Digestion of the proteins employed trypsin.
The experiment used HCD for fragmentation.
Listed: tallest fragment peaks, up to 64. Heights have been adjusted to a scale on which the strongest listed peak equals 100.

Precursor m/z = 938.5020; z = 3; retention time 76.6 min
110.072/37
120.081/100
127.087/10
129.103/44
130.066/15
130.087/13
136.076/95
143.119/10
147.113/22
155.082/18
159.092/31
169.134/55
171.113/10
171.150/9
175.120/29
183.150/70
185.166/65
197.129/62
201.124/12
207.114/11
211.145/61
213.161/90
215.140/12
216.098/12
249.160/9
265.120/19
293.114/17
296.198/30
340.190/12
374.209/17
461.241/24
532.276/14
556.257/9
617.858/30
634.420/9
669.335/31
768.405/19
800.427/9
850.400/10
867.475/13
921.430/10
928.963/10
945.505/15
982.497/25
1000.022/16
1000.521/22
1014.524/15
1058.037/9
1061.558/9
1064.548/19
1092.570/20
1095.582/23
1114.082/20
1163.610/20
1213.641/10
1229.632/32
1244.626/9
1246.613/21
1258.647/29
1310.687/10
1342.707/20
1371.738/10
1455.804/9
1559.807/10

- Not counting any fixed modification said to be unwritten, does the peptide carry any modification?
  No, none to report.

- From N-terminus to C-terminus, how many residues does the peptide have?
  25 residues in total.

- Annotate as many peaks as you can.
  147.113,y1 +K
461.241,y4 +NAE
532.276,y5 +A
669.335,y6 +H
768.405,y7 +V
867.475,y8 +V
982.497,y9 +D
1095.582,y10 +I
1258.647,y11 +Y
1371.738,y12 +L
1559.807,y14 +ST
1014.524,y18(2+)
1058.037,y19(2+) +S
213.161,b2 +LV
129.103,y1-18
130.087,y1-17
130.066,y2-17(2+)
185.166,a2
340.190,PIE internal
374.209,PLY internal
110.072,H immonium
136.076,Y immonium

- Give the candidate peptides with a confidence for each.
  * LVIPLYSPIEESTLYIDVVHANAEK, probability 0.99

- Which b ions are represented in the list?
  b2.

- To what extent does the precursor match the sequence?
  The computed m/z is 938.5039; the error is therefore -2.0 ppm.